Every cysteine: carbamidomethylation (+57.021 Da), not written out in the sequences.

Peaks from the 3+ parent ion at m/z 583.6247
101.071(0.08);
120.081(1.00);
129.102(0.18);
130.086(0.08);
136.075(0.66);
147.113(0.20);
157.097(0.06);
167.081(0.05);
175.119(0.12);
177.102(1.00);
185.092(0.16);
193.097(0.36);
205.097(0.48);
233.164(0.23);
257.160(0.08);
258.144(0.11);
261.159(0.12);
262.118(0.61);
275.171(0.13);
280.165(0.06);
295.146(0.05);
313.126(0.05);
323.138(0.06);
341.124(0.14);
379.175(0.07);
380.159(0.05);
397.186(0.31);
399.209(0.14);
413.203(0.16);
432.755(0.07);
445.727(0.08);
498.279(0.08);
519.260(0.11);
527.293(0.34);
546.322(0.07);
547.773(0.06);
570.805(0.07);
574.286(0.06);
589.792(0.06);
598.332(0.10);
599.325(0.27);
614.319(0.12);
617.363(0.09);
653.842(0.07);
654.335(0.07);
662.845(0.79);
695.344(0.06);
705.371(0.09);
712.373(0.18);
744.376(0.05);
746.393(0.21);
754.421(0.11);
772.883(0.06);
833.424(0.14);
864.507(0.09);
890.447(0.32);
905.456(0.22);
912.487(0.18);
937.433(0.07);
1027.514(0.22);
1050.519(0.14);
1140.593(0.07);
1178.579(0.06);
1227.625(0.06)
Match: GFGYPSIDGTHASAIQK
Probability correct: 0.99
Modified residues: none | Theoretical neutral mass: 1747.8529 Da | Precursor mass error: -0.4 ppm | Cleavages seen: 12 of 16 | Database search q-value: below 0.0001 | Precursor neutral mass: 1747.852 Da
Identified fragments:
m/z 147.113: y1
m/z 275.171: y2
m/z 546.322: y5
m/z 617.363: y6
m/z 754.421: y7
m/z 912.487: y9
m/z 1027.514: y10
m/z 1140.593: y11
m/z 570.805: y11(2+)
m/z 1227.625: y12
m/z 614.319: y12(2+)
m/z 662.845: y13(2+)
m/z 744.376: y14(2+)
m/z 772.883: y15(2+)
m/z 205.097: b2
m/z 262.118: b3
m/z 129.102: y1-H2O
m/z 130.086: y1-NH3
m/z 257.160: y2-H2O
m/z 258.144: y2-NH3
m/z 653.842: y13-H2O(2+)
m/z 654.335: y13-NH3(2+)
m/z 177.102: a2
m/z 157.097: PS-CO internal
m/z 167.081: PS-H2O internal
m/z 185.092: PS internal
m/z 413.203: PSID internal
m/z 101.071: immonium Q
m/z 120.081: immonium F
m/z 136.075: immonium Y

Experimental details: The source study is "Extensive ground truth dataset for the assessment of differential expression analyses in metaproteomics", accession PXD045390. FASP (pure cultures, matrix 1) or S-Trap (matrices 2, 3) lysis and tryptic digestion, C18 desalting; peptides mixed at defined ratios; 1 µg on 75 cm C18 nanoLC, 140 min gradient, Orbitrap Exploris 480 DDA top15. Digestion protease: trypsin. The spectra come from Orbitrap Exploris 480, and fragmentation was by HCD.